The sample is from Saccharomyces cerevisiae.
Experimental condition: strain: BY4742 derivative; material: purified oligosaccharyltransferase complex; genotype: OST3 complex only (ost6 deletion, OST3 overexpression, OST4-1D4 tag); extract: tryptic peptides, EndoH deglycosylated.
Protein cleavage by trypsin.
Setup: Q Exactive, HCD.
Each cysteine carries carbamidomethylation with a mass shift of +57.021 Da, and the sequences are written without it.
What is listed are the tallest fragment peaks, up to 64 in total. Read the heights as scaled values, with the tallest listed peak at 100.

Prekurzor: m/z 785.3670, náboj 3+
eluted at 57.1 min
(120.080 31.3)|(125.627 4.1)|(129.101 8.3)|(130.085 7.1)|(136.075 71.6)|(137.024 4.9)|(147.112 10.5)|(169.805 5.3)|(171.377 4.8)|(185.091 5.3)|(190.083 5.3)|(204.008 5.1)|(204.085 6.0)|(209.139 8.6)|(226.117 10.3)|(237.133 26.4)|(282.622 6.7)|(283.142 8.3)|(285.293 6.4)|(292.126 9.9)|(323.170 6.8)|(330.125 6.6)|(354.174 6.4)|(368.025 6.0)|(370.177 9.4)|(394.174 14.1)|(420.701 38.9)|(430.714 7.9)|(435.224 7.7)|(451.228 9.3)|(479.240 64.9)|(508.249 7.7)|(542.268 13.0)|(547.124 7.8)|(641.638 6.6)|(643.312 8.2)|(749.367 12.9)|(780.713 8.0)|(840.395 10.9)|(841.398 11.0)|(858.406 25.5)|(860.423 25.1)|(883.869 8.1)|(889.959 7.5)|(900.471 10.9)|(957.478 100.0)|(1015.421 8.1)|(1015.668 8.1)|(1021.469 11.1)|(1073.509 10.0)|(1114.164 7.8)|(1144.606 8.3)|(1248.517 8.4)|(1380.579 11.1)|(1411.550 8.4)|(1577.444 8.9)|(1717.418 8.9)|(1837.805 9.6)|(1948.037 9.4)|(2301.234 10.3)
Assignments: 147.112: y1+, 394.174: y3+, 860.423: y7+, 430.714: y7++, 957.478: y8+, 479.240: y8++, 237.133: b2+, 542.268: b5+, 643.312: b6+, 858.406: b8+, 1021.469: b9+, 129.101: y1-H2O+, 130.085: y1-NH3+, 370.177: b7-H2O++, 840.395: b8-H2O+, 420.701: b8-H2O++, 1380.579: b12-NH3+, 209.139: a2+, 226.117: int(PQ), 323.170: int(PPQ), 354.174: int(PQQ), 451.228: int(PPQQ), 120.080: imm(F), 136.075: imm(Y), 841.398: b8-H2O+ isotope
Hits:
#1 HVSFATNTYFNDPPQQICSK, 90%
Modified residues: only the fixed ones; Calculated monoisotopic mass: 2353.0797 Da; Share of listed intensity explained: 67%; Bond coverage: 9 of 19; Protein: MAP-homologous protein 1 (MHP1, P43638); Location: 448-467; Protein's organism: Saccharomyces cerevisiae; Measured neutral mass: 2353.079 Da; Residues the ladder does not order: H1-V2, S3-A5, N7-T8, F10-D12, P14-I17, C18-S19